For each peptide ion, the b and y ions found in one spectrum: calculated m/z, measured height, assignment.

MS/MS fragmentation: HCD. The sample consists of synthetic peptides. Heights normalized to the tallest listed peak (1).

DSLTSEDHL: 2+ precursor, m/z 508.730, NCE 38
132.102 = 0.06 y1 | 203.066 = 0.43 b2 | 269.161 = 1.00 y2 |
316.150 = 0.04 b3 | 351.159 = 0.01 y6++ | 384.188 = 0.41 y3 |
417.198 = 0.05 b4 | 513.230 = 0.16 y4 | 600.262 = 0.57 y5 |
701.310 = 0.74 y6 | 814.394 = 0.11 y7

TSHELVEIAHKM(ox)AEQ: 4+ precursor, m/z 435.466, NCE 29
147.076 = 1.00 y1 | 189.087 = 0.03 b2 | 228.098 = 0.04 b4++ |
276.119 = 0.04 y2 | 284.640 = 0.09 b5++ | 326.146 = 0.24 b3 |
334.174 = 0.04 b6++ | 380.176 = 0.21 y6++ | 398.695 = 0.03 b7++ |
415.695 = 0.29 y7++ | 455.188 = 0.71 b4 | 472.237 = 0.36 y8++ |
488.582 = 0.13 b13+++ | 517.593 = 0.19 y13+++ | 531.596 = 0.09 b14+++ |
536.758 = 0.74 y9++ | 546.603 = 0.75 y14+++ | 559.285 = 0.04 b10++ |
568.273 = 0.93 b5 | 586.292 = 0.36 y10++ | 622.286 = 0.18 y5 |
642.834 = 0.12 y11++ | 667.341 = 0.15 b6 | 707.356 = 0.20 y12++ |
759.345 = 0.23 y6 | 796.384 = 0.12 b7 | 830.383 = 0.17 y7 |
943.467 = 0.07 y8

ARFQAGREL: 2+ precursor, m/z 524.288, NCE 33
228.146 = 0.27 b2 | 375.214 = 0.14 b3 | 394.220 = 0.45 b7++ |
458.741 = 0.32 b8++ | 474.267 = 0.27 y4 | 488.770 = 0.14 y8++ |
503.272 = 0.32 b4 | 545.304 = 0.55 y5 | 574.310 = 0.27 b5 |
631.331 = 0.23 b6 | 673.363 = 0.32 y6 | 820.431 = 1.00 y7